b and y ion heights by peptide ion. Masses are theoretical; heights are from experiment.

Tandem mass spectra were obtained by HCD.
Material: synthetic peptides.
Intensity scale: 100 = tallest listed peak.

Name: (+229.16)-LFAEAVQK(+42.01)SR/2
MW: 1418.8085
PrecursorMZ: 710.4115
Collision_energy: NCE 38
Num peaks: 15
175.1190 56 y1
262.1510 13 y2
343.2543 100 b1
432.2565 10 y3
490.3227 39 b2
560.3151 13 y4
561.3598 18 b3
659.3835 10 y5
690.4024 39 b4
730.4206 32 y6
761.4395 48 b5
859.4632 12 y7
930.5003 21 y8
988.5665 9 b7
1077.5687 24 y9

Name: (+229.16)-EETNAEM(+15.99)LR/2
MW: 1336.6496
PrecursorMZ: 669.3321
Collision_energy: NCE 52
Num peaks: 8
175.1190 100 y1
288.2030 28 y2
359.2128 52 b1
488.2554 52 b2
589.3031 34 b3
703.3460 64 b4
774.3831 25 b5
903.4257 10 b6

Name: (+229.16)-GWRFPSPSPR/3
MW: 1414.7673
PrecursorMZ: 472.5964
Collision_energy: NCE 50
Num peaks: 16
175.1190 100 y1
228.6319 2 y4 2+
272.1717 43 y2
287.1917 94 b1
315.1897 67 b3 2+
359.2037 16 y3
388.7239 11 b4 2+
437.2503 3 b5 2+
456.2565 46 y4
473.2710 56 b2
480.7663 10 b6 2+
543.2885 27 y5
629.3721 3 b3
640.3413 44 y6
787.4097 13 y7
943.5108 3 y8